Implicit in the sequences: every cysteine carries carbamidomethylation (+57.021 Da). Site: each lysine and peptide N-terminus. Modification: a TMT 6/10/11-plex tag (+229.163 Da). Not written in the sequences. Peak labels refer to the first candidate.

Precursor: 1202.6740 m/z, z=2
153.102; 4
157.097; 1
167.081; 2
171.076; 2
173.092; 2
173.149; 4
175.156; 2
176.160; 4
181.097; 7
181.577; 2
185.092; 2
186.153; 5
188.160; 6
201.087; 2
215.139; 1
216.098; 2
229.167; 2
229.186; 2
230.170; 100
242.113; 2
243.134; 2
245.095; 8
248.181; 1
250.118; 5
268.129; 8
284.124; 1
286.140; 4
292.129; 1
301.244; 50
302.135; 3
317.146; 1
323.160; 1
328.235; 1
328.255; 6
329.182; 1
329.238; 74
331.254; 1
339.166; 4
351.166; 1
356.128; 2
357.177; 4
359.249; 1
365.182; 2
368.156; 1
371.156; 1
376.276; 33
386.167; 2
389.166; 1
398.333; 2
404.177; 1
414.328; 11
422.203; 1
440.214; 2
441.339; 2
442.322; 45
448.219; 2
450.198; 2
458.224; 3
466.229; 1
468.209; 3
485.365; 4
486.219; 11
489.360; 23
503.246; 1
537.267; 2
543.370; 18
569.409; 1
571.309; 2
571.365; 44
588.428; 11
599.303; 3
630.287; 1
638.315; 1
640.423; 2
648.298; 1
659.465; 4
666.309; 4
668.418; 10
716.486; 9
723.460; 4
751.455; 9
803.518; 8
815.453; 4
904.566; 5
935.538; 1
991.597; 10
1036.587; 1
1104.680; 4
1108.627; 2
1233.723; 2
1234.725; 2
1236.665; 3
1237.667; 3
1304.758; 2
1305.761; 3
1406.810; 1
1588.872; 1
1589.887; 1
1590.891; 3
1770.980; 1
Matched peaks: y1 376.276; y2 489.360; y3 588.428; y4 659.465; y5 716.486; y6 803.518; y7 904.566; y8 991.597; y9 1104.680; y10 1233.723; y11 1304.758; y14 1589.887; b1 329.238; b2 442.322; b3 571.365; b4 668.418; b5 815.453; y1-NH3 359.249; b5-CH4SO 751.455; b7-CH4SO 935.538; b8-CH4SO 1036.587; b10-CH4SO 1236.665; a1 301.244; a2 414.328; a3 543.370; a4 640.423; internal PS-CO 157.097; internal PS-H2O 167.081; internal TA 173.092; internal PS 185.092; internal AE 201.087; internal LE-CO 215.139; internal SGA 216.098; internal LE 243.134; internal PM[Oxidation] 245.095; internal PST-H2O 268.129; internal TAE-H2O 284.124; internal PST 286.140; internal TAE 302.135; internal TSGA 317.146; internal PSTA 357.177; internal STAE 389.166; internal PSTAE 486.219; internal PSTAEI 599.303; cleaved tag 230.170; y10 M+1 1234.725; b10-CH4SO M+1 1237.667; y11 M+1 1305.761
Candidates:
#1 VLEPM[Oxidation]PSTAEISTSGAVLK - confident, 99%
Mods: oxidation on M5; Formula: C100[13C]8H184N22[15N]2O34S; Monoisotopic mass: 2403.3337 Da; Precursor error: -0.1 ppm; Intensity explained: 82%; Cleavages seen: 16 of 18; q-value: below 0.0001; Protein match: Contactin-1 (Cntn1, P12960); Order not fixed by the main ion series: P6-T8

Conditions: Biological source: Mus musculus. Sample conditions: strain: C57BL/6J background; material: hippocampus; time: postnatal day 20; extract: total proteome (phospho-enrichment flow-through), high-pH reversed-phase fraction; tmt mix: 5 control and 5 Ndr1/2 double knockout hippocampi; fraction: high-pH fraction 4. Digest: trypsin. Fragmentation by HCD; spectra measured on Orbitrap Eclipse.